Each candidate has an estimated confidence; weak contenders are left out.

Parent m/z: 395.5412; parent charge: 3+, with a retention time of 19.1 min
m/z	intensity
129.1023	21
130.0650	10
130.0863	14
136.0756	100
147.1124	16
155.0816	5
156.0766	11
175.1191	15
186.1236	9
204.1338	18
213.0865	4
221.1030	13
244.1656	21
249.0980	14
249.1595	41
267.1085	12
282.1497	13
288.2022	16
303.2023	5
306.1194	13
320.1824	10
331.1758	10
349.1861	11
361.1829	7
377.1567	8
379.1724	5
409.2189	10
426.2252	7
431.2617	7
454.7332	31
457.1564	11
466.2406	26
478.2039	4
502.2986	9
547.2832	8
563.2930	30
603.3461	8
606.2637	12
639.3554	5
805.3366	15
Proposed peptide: YLGPDHAGAVGK
Probability: 0.99
Lower-ranked matches: none
Chemical formula: C53H81N15O16
Precursor mass error: +2.7 ppm
Cleavages seen: 8 of 11
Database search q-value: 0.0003
From protein: NADH-quinone oxidoreductase subunit C (nuoC, A0A2K8UDY9)
Protein positions: 226-237
Protein's organism: Candidatus Thiodictyon
Annotation: 129.1023: y1-H2O+, 130.0863: y1-NH3+, 136.0756: immonium Y, 147.1124: y1+, 155.0816: internal GP, 186.1236: y2-H2O+, 204.1338: y2+, 213.0865: internal PD, 249.1595: a2+, 303.2023: y3+, 320.1824: y7++, 426.2252: y9++, 431.2617: y5+, 454.7332: y10++, 478.2039: internal PDHAG, 502.2986: y6+, 639.3554: y7+

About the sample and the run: In terms of species, the sample is from Candidatus Thiodictyon syntrophicum str. Cad16. Recorded for this sample: strain: Cad16T; genome: GCA_002813775.1; material: cells from in situ dialysis bag culture; medium: autotrophic Pfennig's medium II; setting: Lake Cadagno chemocline, in situ. The protein sample was treated with trypsin for digestion. The peptide ions were fragmented by HCD; the mass spectrometer was Q Exactive.